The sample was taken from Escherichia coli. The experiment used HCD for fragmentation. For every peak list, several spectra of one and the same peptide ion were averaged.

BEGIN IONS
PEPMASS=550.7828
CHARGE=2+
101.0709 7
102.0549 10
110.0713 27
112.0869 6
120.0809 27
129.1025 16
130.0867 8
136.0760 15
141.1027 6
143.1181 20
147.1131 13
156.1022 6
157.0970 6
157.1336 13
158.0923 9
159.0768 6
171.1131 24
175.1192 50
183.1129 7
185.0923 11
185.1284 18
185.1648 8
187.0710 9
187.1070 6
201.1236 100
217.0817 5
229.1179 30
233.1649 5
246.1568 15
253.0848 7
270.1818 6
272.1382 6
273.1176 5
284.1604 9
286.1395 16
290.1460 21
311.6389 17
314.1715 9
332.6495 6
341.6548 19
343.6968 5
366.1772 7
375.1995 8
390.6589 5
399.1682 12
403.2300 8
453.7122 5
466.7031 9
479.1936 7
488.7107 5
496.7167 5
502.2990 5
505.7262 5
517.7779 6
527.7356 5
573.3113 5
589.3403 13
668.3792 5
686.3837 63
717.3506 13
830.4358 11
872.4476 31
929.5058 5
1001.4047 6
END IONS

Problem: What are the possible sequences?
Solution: DIGEPSVLN[Deamidated]R (prob. 99%)

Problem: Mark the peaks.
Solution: [(102.05, "imm E"), (112.09, "imm R-NH3"), (143.12, "internal IG-CO"), (157.10, "internal PS-CO"), (158.09, "y1-NH3"), (159.08, "internal GE-CO"), (171.11, "internal IG"), (175.12, "y1"), (185.09, "internal PS"), (187.07, "internal GE"), (187.11, "internal SV"), (201.12, "a2"), (229.12, "b2"), (272.14, "y2-H2O"), (273.12, "y2-NH3"), (284.16, "internal PSV"), (286.14, "b3"), (290.15, "y2"), (343.70, "y6 2+"), (403.23, "y3"), (502.30, "y4"), (668.38, "y6-H2O"), (686.38, "y6"), (872.45, "y8")]

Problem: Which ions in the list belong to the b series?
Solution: b2 and b3.

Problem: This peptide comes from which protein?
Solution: Pyruvate/proton symporter BtsT (btsT, P39396), residues 453 to 462.

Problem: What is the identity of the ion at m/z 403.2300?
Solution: The ion at m/z 403.2300 is y3, corresponding to the last 3 residues (LNR), charge 1+.

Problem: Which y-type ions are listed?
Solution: y1, y2, y3, y4, y6 and y8.